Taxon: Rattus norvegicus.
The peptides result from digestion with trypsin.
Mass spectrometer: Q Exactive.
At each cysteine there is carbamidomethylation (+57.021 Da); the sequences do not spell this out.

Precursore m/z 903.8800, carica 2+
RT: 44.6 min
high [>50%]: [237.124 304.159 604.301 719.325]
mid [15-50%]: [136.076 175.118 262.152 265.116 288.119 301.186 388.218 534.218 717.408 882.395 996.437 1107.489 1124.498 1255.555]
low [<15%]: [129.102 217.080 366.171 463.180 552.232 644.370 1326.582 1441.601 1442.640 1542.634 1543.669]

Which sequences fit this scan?
  TYTDAMQNYN(deam)GKDER, secure, 98%

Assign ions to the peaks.
237.124 is a2, 304.159 is y2, 604.301 is y5, 719.325 is y6, 265.116 is b2, 996.437 is y8, 175.118 is y1, 288.119 is TDA internal, 1124.498 is y9, 1255.555 is y10, 882.395 is y7, 136.076 is Y immonium, 534.218 is b5-H2O, 1107.489 is y9-NH3, 552.232 is b5, 1326.582 is y11, 217.080 is TD internal, 1542.634 is y13, 1441.601 is y12, 463.180 is b4-H2O, 366.171 is b3

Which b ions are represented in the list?
b2, b3 and b5.

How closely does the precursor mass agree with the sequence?
By calculation the m/z is 903.8836, which means an error of -4.0 ppm.